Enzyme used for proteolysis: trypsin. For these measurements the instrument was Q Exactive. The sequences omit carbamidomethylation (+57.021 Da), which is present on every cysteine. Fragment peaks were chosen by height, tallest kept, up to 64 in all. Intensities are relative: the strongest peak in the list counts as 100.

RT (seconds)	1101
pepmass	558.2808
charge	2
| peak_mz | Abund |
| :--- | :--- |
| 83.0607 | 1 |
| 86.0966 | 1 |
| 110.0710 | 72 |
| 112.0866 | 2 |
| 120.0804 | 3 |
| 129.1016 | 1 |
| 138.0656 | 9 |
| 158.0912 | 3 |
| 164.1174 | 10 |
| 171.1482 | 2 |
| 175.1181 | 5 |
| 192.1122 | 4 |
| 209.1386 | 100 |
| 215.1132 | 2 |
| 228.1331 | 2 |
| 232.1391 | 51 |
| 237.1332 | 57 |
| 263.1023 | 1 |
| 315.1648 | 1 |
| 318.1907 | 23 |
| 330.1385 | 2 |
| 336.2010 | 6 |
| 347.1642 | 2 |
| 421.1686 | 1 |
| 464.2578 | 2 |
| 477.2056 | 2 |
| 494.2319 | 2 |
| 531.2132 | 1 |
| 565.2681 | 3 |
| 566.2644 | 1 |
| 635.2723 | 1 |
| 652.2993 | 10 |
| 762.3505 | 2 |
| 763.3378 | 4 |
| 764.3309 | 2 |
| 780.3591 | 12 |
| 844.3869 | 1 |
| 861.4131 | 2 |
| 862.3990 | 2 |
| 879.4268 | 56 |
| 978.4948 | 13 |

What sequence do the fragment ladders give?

Precursor at m/z 558.2808 and 2+, hence neutral mass 1114.547 Da.

y ladder (C-terminus first), start = water + proton (19.018):
y1 175.1181: +156.1003 = R
y2 232.1391: +57.0210 = G
y3 347.1642: +115.0251 = D
y4 494.2319: +147.0677 = F
y5 565.2681: +71.0362 = A
y6 652.2993: +87.0312 = S
y7 780.3591: +128.0598 = Q
y8 879.4268: +99.0677 = V
y9 978.4948: +99.0680 = V
From the end of the y ladder to the whole peptide (MH+): 137.06 = H

Reading from the N-terminal end, the b series starts at a proton (1.007):
b2 237.1332: +236.1259 = a gap that fits H + V (order open)
b3 336.2010: +99.0678 = V
b4 464.2578: +128.0568 = Q

matched_peptide = HVVQSAFDGR; calculated_mass = 1114.552 Da.

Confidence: confident
Annotation:
* 175.12 = y1
* 232.14 = y2
* 347.16 = y3
* 494.23 = y4
* 565.27 = y5
* 652.30 = y6
* 780.36 = y7
* 879.43 = y8
* 978.49 = y9
* 237.13 = b2
* 336.20 = b3
* 464.26 = b4
* 158.09 = y1-17
* 215.11 = y2-17
* 330.14 = y3-17
* 477.21 = y4-17
* 635.27 = y6-17
* 762.35 = y7-18
* 763.34 = y7-17
* 861.41 = y8-18
* 862.40 = y8-17
* 318.19 = b3-18
* 209.14 = a2
* 228.13 = int VQ
* 263.10 = int FD
* 315.16 = int VQS
* 421.17 = int SAFD
* 110.07 = imm. H
* 112.09 = imm. R-17
* 120.08 = imm. F